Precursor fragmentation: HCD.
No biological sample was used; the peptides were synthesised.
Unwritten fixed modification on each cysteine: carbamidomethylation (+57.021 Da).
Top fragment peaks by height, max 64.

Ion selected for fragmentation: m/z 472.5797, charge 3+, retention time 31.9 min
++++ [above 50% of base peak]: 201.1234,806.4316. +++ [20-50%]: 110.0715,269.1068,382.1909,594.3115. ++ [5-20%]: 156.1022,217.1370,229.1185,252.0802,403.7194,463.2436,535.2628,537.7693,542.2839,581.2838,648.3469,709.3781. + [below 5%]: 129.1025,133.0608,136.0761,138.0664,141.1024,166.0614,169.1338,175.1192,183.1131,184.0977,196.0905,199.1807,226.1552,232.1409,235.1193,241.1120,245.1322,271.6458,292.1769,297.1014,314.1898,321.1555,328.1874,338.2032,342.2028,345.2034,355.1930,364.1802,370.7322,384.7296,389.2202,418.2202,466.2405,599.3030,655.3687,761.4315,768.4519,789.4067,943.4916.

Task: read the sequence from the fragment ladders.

The uncharged mass of the precursor at m/z 472.5797 (3+) is 1414.717 Da.

Here is the y series, read from the C-terminus and starting from water plus a proton (19.018):
y1 175.1192: +156.1014 = R
y2 232.1409: +57.0217 = G
y3 418.2202: +186.0793 = W
y4 581.2838: +163.0636 = Y
y5 709.3781: +128.0943 = K
y6 806.4316: +97.0535 = P
y7 943.4916: +137.0600 = H
The last y ion falls 472.23 short of MH+, which corresponds to a stretch of undetermined residues

Series: b; read from: N-terminus; start: a proton (1.007):
b2 229.1185: +228.1112 = possibly D + L/I, or E + V, or M + P (order not shown)
b3 342.2028: +113.0843 = L/I

Joining the ladders at b 342.2028 and y 943.4916: 131.04 = M

Sequence with mass gaps: [228.1112 Da]LMHPKYWGR. Read L as L or I.

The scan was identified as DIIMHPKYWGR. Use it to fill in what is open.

- DI: calculated 228.111, observed 228.1112
Whole peptide: calculated 1414.718 Da, measured 1414.717.

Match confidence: confident
Annotated peaks: H immonium = 110.0715, Y immonium = 136.0761, y1 = 175.1192, a2 = 201.1234, int IM-28 = 217.1370, int PK = 226.1552, b2 = 229.1185, y2 = 232.1409, int HP = 235.1193, int MH-28 = 241.1120, int IM = 245.1322, int MH = 269.1068, b3 = 342.2028, y5^2+ = 355.1930, int IMH = 382.1909, int PKY = 389.2202, y6^2+ = 403.7194, y3 = 418.2202, int KYWG = 535.2628, y8^2+ = 537.7693, y4 = 581.2838, y9^2+ = 594.3115, y5 = 709.3781, y6-17 = 789.4067, y6 = 806.4316, y7 = 943.4916